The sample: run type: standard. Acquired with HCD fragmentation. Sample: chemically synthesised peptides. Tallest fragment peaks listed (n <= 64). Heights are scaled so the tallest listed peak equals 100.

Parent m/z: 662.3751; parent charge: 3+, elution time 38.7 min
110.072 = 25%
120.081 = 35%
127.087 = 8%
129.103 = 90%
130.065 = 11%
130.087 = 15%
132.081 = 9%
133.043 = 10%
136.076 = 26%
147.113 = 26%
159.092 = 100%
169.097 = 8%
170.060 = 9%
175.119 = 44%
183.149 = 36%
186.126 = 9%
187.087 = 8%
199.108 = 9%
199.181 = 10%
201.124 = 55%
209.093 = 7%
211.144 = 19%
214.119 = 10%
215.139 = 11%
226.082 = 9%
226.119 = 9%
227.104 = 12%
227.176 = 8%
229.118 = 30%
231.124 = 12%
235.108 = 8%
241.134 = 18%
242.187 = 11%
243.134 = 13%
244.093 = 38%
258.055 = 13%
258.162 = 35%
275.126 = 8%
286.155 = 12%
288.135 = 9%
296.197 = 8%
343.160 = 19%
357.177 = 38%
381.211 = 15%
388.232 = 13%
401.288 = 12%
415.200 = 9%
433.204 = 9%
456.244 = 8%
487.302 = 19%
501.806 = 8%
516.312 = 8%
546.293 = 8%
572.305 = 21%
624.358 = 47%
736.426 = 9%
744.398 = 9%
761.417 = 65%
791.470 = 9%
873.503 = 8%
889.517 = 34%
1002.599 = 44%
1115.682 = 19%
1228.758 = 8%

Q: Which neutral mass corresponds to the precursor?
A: Taking the proton mass 1.00728 off the m/z and then multiplying by 3 gives 1984.103 Da.

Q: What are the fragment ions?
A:
175.12,y1 +R
388.23,y3 +NV
487.30,y4 +V
624.36,y5 +H
761.42,y6 +H
381.21,y6++
889.52,y7 +K
1002.60,y8 +L
501.81,y8++
1115.68,y9 +I
1228.76,y10 +L
736.43,y12++ +NE
229.12,b2 +VE
415.20,b3 +W
744.40,y6-NH3
201.12,a2
186.13,int(VN-CO)
199.18,int(LI-CO)
214.12,int(VN)
215.14,int(EL-CO)
226.08,int(NE-H2O)
227.18,int(LI)
242.19,int(LK)
243.13,int(EL)
244.09,int(NE)
258.16,int(WV-CO)
275.13,int(HH)
286.16,int(WV)
343.16,int(VNE)
357.18,int(NEL)
456.24,int(VNEL)
110.07,imm H
159.09,imm W

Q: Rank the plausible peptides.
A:
* VEWVNELILKHHVNVR - 0.99